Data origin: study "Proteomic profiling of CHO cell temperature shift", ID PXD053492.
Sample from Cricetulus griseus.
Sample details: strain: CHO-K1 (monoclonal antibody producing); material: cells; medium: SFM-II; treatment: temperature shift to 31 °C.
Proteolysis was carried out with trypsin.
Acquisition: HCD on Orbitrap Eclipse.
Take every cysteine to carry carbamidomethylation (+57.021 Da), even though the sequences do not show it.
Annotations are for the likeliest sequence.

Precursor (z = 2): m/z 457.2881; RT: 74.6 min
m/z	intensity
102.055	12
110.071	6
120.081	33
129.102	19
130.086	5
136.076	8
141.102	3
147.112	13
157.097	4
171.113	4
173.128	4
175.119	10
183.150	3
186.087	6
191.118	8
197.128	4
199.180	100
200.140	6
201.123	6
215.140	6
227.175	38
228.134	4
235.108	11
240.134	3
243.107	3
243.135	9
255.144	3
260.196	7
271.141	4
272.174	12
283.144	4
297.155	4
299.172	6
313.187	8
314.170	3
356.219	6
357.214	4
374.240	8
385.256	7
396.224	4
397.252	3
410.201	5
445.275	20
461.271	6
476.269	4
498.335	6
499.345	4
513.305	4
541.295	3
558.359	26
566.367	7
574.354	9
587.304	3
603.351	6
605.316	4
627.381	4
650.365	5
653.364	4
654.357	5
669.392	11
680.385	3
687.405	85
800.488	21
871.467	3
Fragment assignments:
199.18,a2
687.41,y6
227.18,b2
558.36,y5
800.49,y7
445.28,y4
129.10,y1-H2O
147.11,y1
102.06,imm E
669.39,y6-H2O
243.14,int(LE)
374.24,y3
260.20,y2
186.09,int(AN)
299.17,int(IAN)
215.14,int(LE-CO)
200.14,int(NL-CO)
356.22,b3
130.09,y1-NH3
357.21,y3-NH3
228.13,int(NL)
314.17,int(EIA)
Peptide call: LLEIANLK (confident, 99%)
Elemental formula: C42H76N10O12; Monoisotopic mass: 912.5644 Da; Observed mass: 912.562 Da; Order taken from the database: none